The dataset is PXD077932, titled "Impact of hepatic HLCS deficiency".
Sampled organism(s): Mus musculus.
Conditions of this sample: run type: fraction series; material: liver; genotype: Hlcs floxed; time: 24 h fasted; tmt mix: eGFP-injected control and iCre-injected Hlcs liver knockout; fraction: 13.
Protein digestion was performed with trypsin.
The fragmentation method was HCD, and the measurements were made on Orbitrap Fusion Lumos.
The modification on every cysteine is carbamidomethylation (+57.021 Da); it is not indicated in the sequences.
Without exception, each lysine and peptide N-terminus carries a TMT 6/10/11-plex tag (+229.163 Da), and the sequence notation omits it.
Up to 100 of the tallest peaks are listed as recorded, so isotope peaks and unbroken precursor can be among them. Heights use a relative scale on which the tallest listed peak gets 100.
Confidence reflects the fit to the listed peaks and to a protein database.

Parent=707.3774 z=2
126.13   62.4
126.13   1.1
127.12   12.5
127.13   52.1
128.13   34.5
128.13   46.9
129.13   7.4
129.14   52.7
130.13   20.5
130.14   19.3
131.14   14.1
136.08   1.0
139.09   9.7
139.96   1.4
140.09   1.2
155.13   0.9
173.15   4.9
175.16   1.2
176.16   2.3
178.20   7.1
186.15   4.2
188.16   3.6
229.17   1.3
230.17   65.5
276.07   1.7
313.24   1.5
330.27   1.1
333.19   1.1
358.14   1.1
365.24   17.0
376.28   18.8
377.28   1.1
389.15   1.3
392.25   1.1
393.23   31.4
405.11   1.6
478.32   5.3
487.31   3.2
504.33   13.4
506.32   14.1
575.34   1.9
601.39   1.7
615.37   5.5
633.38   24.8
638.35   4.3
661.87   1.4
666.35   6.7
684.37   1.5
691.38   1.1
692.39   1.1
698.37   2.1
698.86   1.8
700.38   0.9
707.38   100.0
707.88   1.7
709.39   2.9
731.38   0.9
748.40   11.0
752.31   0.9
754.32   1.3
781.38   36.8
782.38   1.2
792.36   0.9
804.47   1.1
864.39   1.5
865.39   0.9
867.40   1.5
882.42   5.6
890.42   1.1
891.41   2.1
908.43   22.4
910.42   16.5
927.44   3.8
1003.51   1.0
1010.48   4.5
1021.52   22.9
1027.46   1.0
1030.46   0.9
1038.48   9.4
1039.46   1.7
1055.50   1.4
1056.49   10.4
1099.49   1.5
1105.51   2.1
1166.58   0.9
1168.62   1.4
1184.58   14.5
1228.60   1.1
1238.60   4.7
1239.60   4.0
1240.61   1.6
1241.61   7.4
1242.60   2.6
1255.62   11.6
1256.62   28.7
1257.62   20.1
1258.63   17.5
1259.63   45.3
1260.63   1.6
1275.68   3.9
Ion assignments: 376.28 y1+ +K, 504.33 y2+ +Q, 633.38 y3+ +E, 748.40 y4+ +D, 908.43 y5+ +C, 1021.52 y6+ +L, 393.23 b1+ +Y, 506.32 b2+ +L, 666.35 b3+ +C, 781.38 b4+ +D, 910.42 b5+ +E, 1038.48 b6+ +Q, 487.31 y2-NH3+, 615.37 y3-H2O+, 731.38 y4-NH3+, 890.42 y5-H2O+, 891.41 y5-NH3+, 1003.51 y6-H2O+, 365.24 a1+, 478.32 a2+, 638.35 a3+, 882.42 a5+, 1010.48 a6+, 698.37 parent-H2O++, 707.38 parent++, 276.07 int(CD), 389.15 int(LCD), 405.11 int(CDE), 136.08 Imm-Y, 230.17 whole tag, 126.13 reporter ion, 126.13 reporter ion, 127.12 reporter ion, 127.13 reporter ion, 128.13 reporter ion, 128.13 reporter ion, 129.13 reporter ion, 129.14 reporter ion, 130.13 reporter ion, 130.14 reporter ion, 131.14 reporter ion, 377.28 y1+ 13C, 707.88 parent++ 13C, 782.38 b4+ 13C
Sequence: YLCDEQK, probability 99%
PTMs: only the fixed ones; Monoisotopic mass: 1412.7375 Da; Cleavages seen: 6 of 6; Protein's organism: Mus musculus; Precursor neutral mass: 1412.740 Da; Order not fixed by the main ion series: none